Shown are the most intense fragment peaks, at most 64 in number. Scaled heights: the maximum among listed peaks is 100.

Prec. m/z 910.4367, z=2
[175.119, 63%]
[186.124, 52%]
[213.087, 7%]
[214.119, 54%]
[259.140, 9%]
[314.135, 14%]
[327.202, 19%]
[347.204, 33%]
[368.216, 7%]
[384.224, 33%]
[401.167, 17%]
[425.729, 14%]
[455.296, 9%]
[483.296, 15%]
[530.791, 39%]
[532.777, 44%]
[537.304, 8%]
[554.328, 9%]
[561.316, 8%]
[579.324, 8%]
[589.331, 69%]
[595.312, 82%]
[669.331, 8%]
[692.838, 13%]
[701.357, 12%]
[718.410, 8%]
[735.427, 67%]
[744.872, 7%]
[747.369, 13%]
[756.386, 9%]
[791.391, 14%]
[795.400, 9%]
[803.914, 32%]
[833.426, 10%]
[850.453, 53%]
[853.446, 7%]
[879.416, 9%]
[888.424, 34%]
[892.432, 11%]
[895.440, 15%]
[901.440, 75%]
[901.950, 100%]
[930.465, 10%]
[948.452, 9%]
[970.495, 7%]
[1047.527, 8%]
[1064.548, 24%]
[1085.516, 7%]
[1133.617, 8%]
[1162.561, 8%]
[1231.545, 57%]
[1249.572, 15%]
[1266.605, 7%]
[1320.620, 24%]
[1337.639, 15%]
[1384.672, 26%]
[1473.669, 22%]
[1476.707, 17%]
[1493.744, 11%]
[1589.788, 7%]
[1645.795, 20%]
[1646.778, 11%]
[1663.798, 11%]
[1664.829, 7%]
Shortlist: {"[+42.0106]-TSTSPDEIRSDIEATR": "confident, 99%"}
Modifications: acetylation on the N-terminus
Elemental formula: C73H122N22O32
Calculated mass: 1818.8596 Da
Explained intensity: 40%
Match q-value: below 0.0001
Residues the ladder does not order: T1-S2, P5-D6, I8-R9, S10-D11, I12-E13, A14-T15
Annotation: 175.119 y1, 347.204 y3, 589.331 y5, 791.391 y7, 530.791 y9^2, 595.312 y10^2, 701.357 y12^2, 744.872 y13^2, 1589.788 y14, 795.400 y14^2, 1231.545 b11, 1473.669 b13, 259.140 y2-NH3, 930.465 y8-NH3, 1384.672 y12-NH3, 692.838 y12-NH3^2, 213.087 b2-H2O, 314.135 b3-H2O, 401.167 b4-H2O, 901.440 prec-H2O^2

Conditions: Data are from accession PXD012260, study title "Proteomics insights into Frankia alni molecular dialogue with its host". Material from Frankia alni ACN14a was analysed. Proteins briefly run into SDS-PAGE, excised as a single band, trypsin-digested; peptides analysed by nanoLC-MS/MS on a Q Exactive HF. The sample: strain: ACN14a. Digestion protease: trypsin.